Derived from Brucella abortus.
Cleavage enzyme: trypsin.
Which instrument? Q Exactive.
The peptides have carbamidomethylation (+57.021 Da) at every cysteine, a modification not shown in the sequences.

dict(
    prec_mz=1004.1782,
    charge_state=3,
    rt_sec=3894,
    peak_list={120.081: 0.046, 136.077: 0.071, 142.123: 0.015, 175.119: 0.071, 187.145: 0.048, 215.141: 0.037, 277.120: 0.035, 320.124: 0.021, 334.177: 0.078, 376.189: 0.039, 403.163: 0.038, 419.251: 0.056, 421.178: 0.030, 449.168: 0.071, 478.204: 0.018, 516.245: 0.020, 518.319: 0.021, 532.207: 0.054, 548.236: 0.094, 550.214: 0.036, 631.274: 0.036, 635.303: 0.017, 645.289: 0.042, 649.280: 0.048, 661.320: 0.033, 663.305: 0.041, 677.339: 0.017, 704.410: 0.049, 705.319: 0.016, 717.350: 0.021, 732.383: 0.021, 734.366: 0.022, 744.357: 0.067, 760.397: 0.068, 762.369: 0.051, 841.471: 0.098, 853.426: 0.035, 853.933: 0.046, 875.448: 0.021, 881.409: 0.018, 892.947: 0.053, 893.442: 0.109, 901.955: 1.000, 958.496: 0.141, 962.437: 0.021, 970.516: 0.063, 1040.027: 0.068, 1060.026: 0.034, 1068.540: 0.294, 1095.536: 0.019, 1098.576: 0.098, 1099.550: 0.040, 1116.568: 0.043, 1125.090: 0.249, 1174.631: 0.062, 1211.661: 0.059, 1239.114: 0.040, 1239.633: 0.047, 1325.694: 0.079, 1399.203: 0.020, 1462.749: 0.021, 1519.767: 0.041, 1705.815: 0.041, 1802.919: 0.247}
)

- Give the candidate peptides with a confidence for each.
  #1 LTN(deam)GFEVIGYIPGEGHNLQEHSVVMIR (prob. 0.85)
#2 other (prob. 0.15)

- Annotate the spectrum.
  y(1) at 175.119, y(3) at 419.251, y(4) at 518.319, y(6) at 704.410, y(7) at 841.471, y(8) at 970.516, y(9) at 1098.576, y(10) at 1211.661, y(11) at 1325.694, y(12) at 1462.749, y(13) at 1519.767, y(13) 2+ at 760.397, y(15) at 1705.815, y(15) 2+ at 853.426, y(16) at 1802.919, y(16) 2+ at 901.955, y(17) 2+ at 958.496, y(18) 2+ at 1040.027, y(19) 2+ at 1068.540, y(20) 2+ at 1125.090, y(21) 2+ at 1174.631, y(22) 2+ at 1239.114, b(2) at 215.141, b(6) at 663.305, b(7) at 762.369, b(8) at 875.448, b(10) at 1095.536, y(16)-H2O 2+ at 892.947, y(16)-NH3 2+ at 893.442, y(19)-NH3 2+ at 1060.026, y(20)-NH3 2+ at 1116.568, b(5)-H2O at 516.245, b(6)-H2O at 645.289, b(7)-H2O at 744.357, a(2) at 187.145, a(6) at 635.303, internal FE at 277.120, internal N(deam)GF at 320.124, internal IGY at 334.177, internal FEV at 376.189, internal N(deam)GFE at 449.168, internal PGEGH at 478.204, imm(F) at 120.081, imm(Y) at 136.077, y(15) 2+ M+1 at 853.933